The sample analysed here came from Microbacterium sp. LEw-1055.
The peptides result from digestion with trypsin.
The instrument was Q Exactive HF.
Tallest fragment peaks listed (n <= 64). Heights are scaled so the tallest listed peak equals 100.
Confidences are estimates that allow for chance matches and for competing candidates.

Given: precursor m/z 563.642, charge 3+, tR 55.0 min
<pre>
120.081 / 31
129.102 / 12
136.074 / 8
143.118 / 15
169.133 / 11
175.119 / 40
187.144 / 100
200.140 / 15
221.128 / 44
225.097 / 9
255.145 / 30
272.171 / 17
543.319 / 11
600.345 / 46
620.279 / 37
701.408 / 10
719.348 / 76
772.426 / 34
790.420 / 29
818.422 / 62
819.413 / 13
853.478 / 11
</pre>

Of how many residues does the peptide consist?
The peptide has 16 residues.

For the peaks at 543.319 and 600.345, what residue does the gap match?
A residue mass of 57.021, that of glycine (G), matches the observed gap of 57.026.

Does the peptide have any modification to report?
Nope.

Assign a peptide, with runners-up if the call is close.
#1 NRYDAVVVATGATVPR: 0.99

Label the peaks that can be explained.
136.074 imm. Y, 175.119 y1, 255.145 y2-NH3, 272.171 y2, 543.319 y5, 600.345 y6, 620.279 b5, 719.348 b6, 772.426 y8, 790.420 a7, 818.422 b7, 853.478 y9-H2O

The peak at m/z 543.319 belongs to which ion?
The peak at m/z 543.319 is y5: the last 5 residues (ATVPR), charge 1+.

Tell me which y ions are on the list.
y1, y2, y5, y6 and y8.